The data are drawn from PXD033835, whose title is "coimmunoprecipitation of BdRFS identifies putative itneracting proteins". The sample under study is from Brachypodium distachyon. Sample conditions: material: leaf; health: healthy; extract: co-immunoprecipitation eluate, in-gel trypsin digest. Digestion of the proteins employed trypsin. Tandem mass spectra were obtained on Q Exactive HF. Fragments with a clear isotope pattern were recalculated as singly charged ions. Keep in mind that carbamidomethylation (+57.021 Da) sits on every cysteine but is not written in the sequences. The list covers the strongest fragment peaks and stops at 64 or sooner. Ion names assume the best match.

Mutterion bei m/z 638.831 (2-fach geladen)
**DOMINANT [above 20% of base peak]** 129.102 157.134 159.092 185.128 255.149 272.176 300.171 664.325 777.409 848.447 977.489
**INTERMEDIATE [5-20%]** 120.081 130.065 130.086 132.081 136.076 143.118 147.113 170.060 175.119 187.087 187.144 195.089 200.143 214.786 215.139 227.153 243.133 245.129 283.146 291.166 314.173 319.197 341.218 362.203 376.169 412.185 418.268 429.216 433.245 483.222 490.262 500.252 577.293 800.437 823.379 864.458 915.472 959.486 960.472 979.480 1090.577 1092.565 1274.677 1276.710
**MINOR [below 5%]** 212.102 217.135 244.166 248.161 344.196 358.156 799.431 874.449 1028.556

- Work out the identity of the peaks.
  {"147.113": "y1 +K", "291.166": "y3 +GS", "362.203": "y4 +A", "433.245": "y5 +A", "490.262": "y6 +G", "577.293": "y7 +S", "664.325": "y8 +S", "777.409": "y9 +I", "848.447": "y10 +A", "977.489": "y11 +E", "1090.577": "y12 +L", "300.171": "b2 +WL", "429.216": "b3 +E", "500.252": "b4 +A", "129.102": "y1-H2O", "130.086": "y1-NH3", "344.196": "y4-H2O", "959.486": "y11-H2O", "960.472": "y11-NH3", "272.176": "a2", "157.134": "internal AI-CO", "185.128": "internal AI", "215.139": "internal LE-CO", "243.133": "internal LE", "314.173": "internal LEA", "159.092": "imm. W"}

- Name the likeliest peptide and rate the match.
  * WLEAISSGAAGSK, 99%

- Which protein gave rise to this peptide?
  6-phosphogluconate dehydrogenase NADP-binding domain-containing protein (LOC100824695, A0A0Q3IVI8), residues 246 to 258.

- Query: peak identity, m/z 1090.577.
  m/z 1090.577 is due to y12, that is, the last 12 residues (LEAISSGAAGSK), charge 1+.